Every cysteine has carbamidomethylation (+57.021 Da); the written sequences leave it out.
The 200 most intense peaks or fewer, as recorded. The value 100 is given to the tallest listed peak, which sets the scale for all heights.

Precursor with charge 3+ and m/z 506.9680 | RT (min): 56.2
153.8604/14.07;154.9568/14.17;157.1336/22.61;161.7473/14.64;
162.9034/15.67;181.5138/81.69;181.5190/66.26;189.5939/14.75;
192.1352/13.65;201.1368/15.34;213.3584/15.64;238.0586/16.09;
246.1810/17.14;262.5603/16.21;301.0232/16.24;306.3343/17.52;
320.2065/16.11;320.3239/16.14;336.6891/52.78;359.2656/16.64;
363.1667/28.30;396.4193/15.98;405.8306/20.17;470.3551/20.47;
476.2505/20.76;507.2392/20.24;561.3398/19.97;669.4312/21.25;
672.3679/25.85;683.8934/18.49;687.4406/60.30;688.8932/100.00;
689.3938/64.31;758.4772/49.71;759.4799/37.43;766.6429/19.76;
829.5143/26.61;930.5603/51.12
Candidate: LAGAYLTAANTIIVK, secure, 99%
Monoisotopic mass: 1517.8817 Da
Neutral mass: 1517.882 Da
Order not fixed by the main ion series: L1-Y5, N10-I12, V14-K15
Peaks accounted for:
a2: 157.13
y2: 246.18
y3: 359.27
int AGAY: 363.17
b5: 476.25
y6-H2O: 669.43
b7-H2O: 672.37
y6: 687.44
y7: 758.48
y7 13C: 759.48
y8: 829.51
y9: 930.56

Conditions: Sample source (organism): Chlamydomonas reinhardtii. The sample: strain: CC-4422 (dhc1b-3, mt+); genotype: dhc1b-3 temperature-sensitive dynein-2 heavy chain mutant; material: cilia; treatment: 34 °C for 10 hours, in situ DSSO cross-linking; medium: Tris-acetate-phosphate (TAP); extract: DSSO cross-linked peptides, size exclusion chromatography fraction; fraction: SEC C4. Digestion of the proteins employed trypsin. Instrument | Orbitrap Eclipse.